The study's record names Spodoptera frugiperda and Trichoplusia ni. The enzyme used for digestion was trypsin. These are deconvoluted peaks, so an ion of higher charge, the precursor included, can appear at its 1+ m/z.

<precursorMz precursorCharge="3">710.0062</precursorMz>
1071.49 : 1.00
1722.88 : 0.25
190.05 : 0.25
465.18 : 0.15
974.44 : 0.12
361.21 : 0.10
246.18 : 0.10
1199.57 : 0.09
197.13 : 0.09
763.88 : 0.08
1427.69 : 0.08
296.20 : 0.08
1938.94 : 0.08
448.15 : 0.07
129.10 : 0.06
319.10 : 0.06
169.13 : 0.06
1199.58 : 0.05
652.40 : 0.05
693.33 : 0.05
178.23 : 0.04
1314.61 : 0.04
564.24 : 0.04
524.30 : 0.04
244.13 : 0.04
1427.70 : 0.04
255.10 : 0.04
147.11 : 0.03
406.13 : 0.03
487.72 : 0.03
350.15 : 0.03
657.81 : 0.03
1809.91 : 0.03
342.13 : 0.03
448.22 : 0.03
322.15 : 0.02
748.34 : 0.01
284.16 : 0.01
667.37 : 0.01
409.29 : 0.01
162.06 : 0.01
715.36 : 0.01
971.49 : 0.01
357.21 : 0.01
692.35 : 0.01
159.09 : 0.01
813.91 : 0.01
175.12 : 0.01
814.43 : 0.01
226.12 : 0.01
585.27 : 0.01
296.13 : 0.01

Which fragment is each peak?
162.06 → a1
169.13 → int(PV-CO)
175.12 → y1
190.05 → b1
197.13 → int(PV)
244.13 → int(DK)
255.10 → b2-CH4SO
284.16 → int(SPV)
296.20 → int(PVV)
319.10 → b2
357.21 → int(LDK)
406.13 → b3
448.22 → y4
487.72 → y8++
585.27 → y5
652.40 → int(PVVLDK)
657.81 → y11++
748.34 → y6
763.88 → y13++
974.44 → y8
1071.49 → y9
1199.58 → y10
1314.61 → y11
1427.69 → y12
1722.88 → y15
1809.91 → y16

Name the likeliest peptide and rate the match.
[Acetyl]-M[Oxidation]ESPVVLDKPPEYHGSER
Match probability: 0.99

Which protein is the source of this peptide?
BAG domain-containing protein Samui isoform X1 (LOC113494748, A0A7E5VL35, Trichoplusia ni), residues 1 to 18.

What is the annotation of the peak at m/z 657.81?
It is y11++ at m/z 657.81: the last 11 residues (DKPPEYHGSER), charge 2+.

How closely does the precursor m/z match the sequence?
Compared with the calculated m/z (710.0054), the error amounts to +1.2 ppm.